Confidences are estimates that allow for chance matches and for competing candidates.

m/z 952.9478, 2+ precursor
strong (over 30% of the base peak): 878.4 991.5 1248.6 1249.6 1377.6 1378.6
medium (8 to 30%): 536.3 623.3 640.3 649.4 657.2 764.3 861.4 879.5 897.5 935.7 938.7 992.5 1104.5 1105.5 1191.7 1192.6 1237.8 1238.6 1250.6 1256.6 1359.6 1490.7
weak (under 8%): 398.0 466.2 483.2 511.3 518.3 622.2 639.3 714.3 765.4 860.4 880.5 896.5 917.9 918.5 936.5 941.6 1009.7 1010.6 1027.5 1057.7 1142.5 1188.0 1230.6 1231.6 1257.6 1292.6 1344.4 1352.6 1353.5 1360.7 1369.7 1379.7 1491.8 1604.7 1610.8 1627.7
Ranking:
1. ADNNLEGSLLNDIEEMK: 0.99
Elemental formula: C78H129N21O32S; Calculated mass: 1903.8833 Da; Share of listed intensity explained: 78%; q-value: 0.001; Specificity: one end was not made by the enzyme; Residues whose order the peaks leave open: A1-N3, M16-K17
Peak annotations:
- b4-NH3, 398.0
- b5-NH3, 511.3
- y4-H2O, 518.3
- y4, 536.3
- b6-H2O, 639.3
- b6-NH3, 640.3
- y5, 649.4
- b6, 657.2
- b7, 714.3
- y6, 764.3
- y6 isotope, 765.4
- y7-NH3, 861.4
- y7, 878.4
- y7 isotope, 879.5
- b9-H2O, 896.5
- b9-NH3, 897.5
- y8, 991.5
- y8 isotope, 992.5
- b10-NH3, 1010.6
- b10, 1027.5
- y9, 1104.5
- y9 isotope, 1105.5
- y10, 1191.7
- y10 isotope, 1192.6
- y11-H2O, 1230.6
- y11, 1248.6
- y11 isotope, 1249.6
- b12, 1256.6
- b12 isotope, 1257.6
- b13-NH3, 1352.6
- y12-H2O, 1359.6
- b13, 1369.7
- y12, 1377.6
- y12 isotope, 1378.6
- y13, 1490.7
- y13 isotope, 1491.8
- y14, 1604.7
- b15-NH3, 1610.8
- b15, 1627.7

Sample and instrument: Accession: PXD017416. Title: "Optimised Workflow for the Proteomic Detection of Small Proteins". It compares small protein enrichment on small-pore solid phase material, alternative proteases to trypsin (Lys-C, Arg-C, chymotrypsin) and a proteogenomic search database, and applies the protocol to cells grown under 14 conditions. Recorded for this sample: organism: Bacillus subtilis; strain: 168 trp+; material: cells; extract: Arg-C digest; method: LTQ Orbitrap Elite, CID. Digestion: trypsin. For these spectra the fragmentation method was CID. Low-resolution MS/MS; allow 0.5 m/z on fragment masses.